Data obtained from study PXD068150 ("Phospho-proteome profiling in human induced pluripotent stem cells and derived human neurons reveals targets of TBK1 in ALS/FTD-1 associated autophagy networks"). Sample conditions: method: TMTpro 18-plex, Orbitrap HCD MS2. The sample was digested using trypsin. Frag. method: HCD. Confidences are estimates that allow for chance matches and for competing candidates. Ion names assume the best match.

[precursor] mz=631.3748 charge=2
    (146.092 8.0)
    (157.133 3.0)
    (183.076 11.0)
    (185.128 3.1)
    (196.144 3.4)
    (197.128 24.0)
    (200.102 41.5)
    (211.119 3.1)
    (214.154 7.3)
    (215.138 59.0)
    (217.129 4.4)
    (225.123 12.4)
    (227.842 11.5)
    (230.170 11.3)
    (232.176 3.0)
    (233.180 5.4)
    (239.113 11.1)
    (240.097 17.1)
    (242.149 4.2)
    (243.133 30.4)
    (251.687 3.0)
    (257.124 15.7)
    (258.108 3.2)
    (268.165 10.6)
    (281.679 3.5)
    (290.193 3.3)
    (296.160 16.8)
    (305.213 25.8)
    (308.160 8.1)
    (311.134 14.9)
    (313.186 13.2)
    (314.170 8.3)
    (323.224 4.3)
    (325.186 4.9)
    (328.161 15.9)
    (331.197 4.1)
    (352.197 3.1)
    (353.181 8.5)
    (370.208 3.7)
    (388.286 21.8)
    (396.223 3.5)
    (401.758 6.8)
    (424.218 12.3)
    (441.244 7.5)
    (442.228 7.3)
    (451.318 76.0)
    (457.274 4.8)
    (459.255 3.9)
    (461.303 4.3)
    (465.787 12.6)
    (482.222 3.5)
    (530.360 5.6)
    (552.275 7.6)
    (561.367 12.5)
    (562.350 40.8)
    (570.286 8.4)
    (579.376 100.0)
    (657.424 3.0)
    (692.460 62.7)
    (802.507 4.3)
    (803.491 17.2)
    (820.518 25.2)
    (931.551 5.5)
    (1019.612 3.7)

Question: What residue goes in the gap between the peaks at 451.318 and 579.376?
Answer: Subtraction gives 128.058, which matches the residue mass of glutamine (Q) (128.059).

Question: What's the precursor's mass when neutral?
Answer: 1260.735 Da, which is the difference m/z − 1.00728 multiplied by 2.

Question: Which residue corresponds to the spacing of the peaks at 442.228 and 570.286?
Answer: Taking the difference yields 128.058, in agreement with glutamine (Q), residue mass 128.059.

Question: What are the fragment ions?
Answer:
- 451.318: y1 +K[TMTpro]
- 579.376: y2 +Q
- 692.460: y3 +I
- 820.518: y4 +Q
- 1019.612: y6 +AQ
- 243.133: b2 +EL
- 314.170: b3 +A
- 442.228: b4 +Q
- 570.286: b5 +Q
- 561.367: y2-H2O
- 562.350: y2-NH3
- 802.507: y4-H2O
- 803.491: y4-NH3
- 931.551: y5-NH3
- 225.123: b2-H2O
- 296.160: b3-H2O
- 424.218: b4-H2O
- 552.275: b5-H2O
- 215.138: a2
- 157.133: int. LA-CO
- 185.128: int. LA
- 200.102: int. AQ
- 214.154: int. QI-CO
- 242.149: int. QI
- 257.124: int. QQ
- 313.186: int. LAQ
- 328.161: int. AQQ
- 370.208: int. QQI
- 441.244: int. LAQQ
- 305.213: whole tag

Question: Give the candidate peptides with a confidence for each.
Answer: ELAQQIQK[TMTpro] 0.99

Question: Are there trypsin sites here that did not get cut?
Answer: No missed cleavages.